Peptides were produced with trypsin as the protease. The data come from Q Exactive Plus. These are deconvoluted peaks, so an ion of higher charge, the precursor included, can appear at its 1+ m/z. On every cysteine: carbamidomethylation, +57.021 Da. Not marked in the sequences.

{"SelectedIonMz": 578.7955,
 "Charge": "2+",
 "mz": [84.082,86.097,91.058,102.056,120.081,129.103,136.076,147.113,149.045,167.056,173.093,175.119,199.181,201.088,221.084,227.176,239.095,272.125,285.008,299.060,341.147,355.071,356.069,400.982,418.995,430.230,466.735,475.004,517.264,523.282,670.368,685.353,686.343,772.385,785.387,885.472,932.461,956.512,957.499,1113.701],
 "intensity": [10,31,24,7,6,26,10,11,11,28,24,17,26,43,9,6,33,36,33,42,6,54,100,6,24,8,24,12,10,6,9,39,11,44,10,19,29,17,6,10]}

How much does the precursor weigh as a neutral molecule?
A neutral mass of 1155.576 Da follows from (m/z − 1.00728) × 2.

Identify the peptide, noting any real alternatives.
AEALSPASGPEK (near certain, 99%)

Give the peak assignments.
| m/z | ion |
|---|---|
| 84.082 | immonium K-NH3 |
| 86.097 | immonium L/I |
| 102.056 | immonium E |
| 129.103 | y1-H2O |
| 147.113 | y1 |
| 173.093 | a2 |
| 201.088 | b2 |
| 272.125 | b3 |
| 430.230 | y4 |
| 517.264 | y5 |
| 685.353 | y7 |
| 772.385 | y8 |
| 885.472 | y9 |
| 956.512 | y10 |

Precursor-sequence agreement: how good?
The theoretical m/z is 578.7959, which gives an error of -0.6 ppm.

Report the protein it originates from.
Dimethylsulfoxide reductase subunit A (dmsA, A0A7H8UIQ9), residues 46 to 57.